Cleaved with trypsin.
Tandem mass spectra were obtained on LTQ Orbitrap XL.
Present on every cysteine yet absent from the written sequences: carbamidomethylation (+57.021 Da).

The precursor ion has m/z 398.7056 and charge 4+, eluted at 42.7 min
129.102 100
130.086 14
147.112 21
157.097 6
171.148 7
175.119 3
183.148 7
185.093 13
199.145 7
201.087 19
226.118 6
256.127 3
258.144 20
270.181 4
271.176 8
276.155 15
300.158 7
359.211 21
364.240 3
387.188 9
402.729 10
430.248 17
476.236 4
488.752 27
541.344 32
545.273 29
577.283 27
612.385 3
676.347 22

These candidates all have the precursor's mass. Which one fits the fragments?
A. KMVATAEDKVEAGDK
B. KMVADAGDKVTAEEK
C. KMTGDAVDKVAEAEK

KMVADAGDKVTAEEK, labeled B.

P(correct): 99%
Fragment annotation: 147.112: y1, 276.155: y2, 476.236: y4, 577.283: y5, 676.347: y6, 402.729: y7^2, 488.752: y9^2, 359.211: b3, 430.248: b4, 545.273: b5, 129.102: y1-18, 130.086: y1-17, 258.144: y2-18, 387.188: y3-18, 201.087: int. AE